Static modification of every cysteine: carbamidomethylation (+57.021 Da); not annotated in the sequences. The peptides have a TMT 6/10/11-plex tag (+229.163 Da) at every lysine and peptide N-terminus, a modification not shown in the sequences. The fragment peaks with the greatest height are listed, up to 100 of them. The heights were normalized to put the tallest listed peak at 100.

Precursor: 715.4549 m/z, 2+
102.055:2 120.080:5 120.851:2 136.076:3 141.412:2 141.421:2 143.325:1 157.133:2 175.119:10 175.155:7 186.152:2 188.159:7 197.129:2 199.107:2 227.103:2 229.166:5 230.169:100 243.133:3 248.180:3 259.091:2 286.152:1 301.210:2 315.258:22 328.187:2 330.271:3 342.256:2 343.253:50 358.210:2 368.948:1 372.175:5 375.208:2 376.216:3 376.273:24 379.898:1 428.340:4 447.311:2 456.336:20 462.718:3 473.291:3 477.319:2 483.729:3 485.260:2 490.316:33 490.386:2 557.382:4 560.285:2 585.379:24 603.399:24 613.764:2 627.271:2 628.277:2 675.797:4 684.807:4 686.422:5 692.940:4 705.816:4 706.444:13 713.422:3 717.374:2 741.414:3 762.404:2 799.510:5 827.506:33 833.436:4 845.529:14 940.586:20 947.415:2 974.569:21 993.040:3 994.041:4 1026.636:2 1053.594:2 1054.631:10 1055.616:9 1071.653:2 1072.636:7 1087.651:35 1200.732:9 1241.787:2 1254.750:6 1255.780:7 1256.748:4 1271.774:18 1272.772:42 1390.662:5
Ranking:
* LLEELLNK	95%
Chemical formula: C60[13C]8H118N12[15N]2O18
Calculated mass: 1428.8958 Da
Explained intensity: 65%
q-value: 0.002
From protein: Exocyst complex component 2 (EXOC2, F1P2A7)
Measured neutral mass: 1428.895 Da
Fragment ions: y1+ (376.273), y2+ (490.316), y3+ (603.399), y5+ (845.529), y6+ (974.569), y7+ (1087.651), b1+ (343.253), b2+ (456.336), b3+ (585.379), b5+ (827.506), b6+ (940.586), b7+ (1054.631), y2-NH3+ (473.291), a1+ (315.258), a2+ (428.340), a3+ (557.382), a5+ (799.510), a7+ (1026.636), precursor-H2O++ (706.444), internal LE (243.133), internal EE (259.091), internal LEE (372.175), internal LEEL (485.260), immonium E (102.055), cleaved tag (230.169)

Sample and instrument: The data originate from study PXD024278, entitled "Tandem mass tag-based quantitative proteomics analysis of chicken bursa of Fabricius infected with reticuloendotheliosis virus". Material from Gallus gallus was analysed. Experimental condition: strain: specific-pathogen-free chicken; material: bursa of Fabricius; fraction: 5. enzyme=trypsin. The measurements used Q Exactive Plus as the mass spectrometer and HCD for fragmentation.